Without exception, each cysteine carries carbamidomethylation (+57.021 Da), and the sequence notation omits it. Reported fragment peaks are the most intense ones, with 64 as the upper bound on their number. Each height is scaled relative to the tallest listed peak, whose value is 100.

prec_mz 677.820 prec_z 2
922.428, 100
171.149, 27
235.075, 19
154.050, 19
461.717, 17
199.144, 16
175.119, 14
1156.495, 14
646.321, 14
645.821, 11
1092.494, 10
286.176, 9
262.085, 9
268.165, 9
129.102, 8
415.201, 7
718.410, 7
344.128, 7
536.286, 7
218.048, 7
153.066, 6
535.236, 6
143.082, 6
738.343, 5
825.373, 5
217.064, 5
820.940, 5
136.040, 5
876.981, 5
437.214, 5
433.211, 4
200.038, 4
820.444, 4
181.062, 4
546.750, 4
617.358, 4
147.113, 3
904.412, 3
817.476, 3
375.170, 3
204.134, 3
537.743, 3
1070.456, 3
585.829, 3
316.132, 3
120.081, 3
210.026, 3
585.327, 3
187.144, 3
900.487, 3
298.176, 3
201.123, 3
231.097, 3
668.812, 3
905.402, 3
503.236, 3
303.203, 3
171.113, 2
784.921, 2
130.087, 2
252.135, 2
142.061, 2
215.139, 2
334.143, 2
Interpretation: VVSM[+15.9949]PSSDVFDR (prob. 99%)
Mods: oxidation on M4
Formula: C57H91N15O21S
Explained intensity: 67%
Bonds covered: 8 of 11
From protein: Transketolase (tkt, A0AAW9D3U1)
Protein positions: 581-592
Organism: Burkholderia thailandensis
Neutral mass: 1353.625 Da
Stretches of unproven order: S7-D8, F10-D11
Peak labels:
922.428, 100 = y8
171.149, 27 = a2
235.075, 19 = internal-SM[+15.9949]
154.050, 19 = ?
461.717, 17 = y8 2+
199.144, 16 = b2
175.119, 14 = y1
1156.495, 14 = y10
646.321, 14 = precursor-CH4SO 2+ iso1
645.821, 11 = precursor-CH4SO 2+
1092.494, 10 = y10-CH4SO
286.176, 9 = b3
262.085, 9 = ?
268.165, 9 = b3-H2O
129.102, 8 = ?
415.201, 7 = b4-H2O
718.410, 7 = ?
344.128, 7 = ?
536.286, 7 = y4
218.048, 7 = ?
153.066, 6 = ?
535.236, 6 = y9 2+
143.082, 6 = ?
738.343, 5 = y6
825.373, 5 = y7
217.064, 5 = internal-SM[+15.9949]-H2O
820.940, 5 = ?
136.040, 5 = ?
876.981, 5 = ?
437.214, 5 = y3
433.211, 4 = b4
200.038, 4 = ?
820.444, 4 = ?
181.062, 4 = ?
546.750, 4 = ?
617.358, 4 = ?
147.113, 3 = ?
904.412, 3 = y8-H2O
817.476, 3 = ?
375.170, 3 = ?
204.134, 3 = ?
537.743, 3 = ?
1070.456, 3 = ?
585.829, 3 = ?
316.132, 3 = internal-VSM[+15.9949]-H2O
120.081, 3 = imm. F
210.026, 3 = ?
585.327, 3 = ?
187.144, 3 = ?
900.487, 3 = ?
298.176, 3 = ?
201.123, 3 = ?
231.097, 3 = ?
668.812, 3 = precursor-H2O 2+
905.402, 3 = y8-NH3
503.236, 3 = y9-CH4SO 2+
303.203, 3 = ?
171.113, 2 = ?
784.921, 2 = ?
130.087, 2 = ?
252.135, 2 = ?
142.061, 2 = ?
215.139, 2 = ?
334.143, 2 = internal-VSM[+15.9949]

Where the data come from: Organisms in this study: Homo sapiens and Burkholderia thailandensis. Sample details: extract: total lysate (input); fraction: gel band 10. Protein cleavage by trypsin. Acquired on Q Exactive.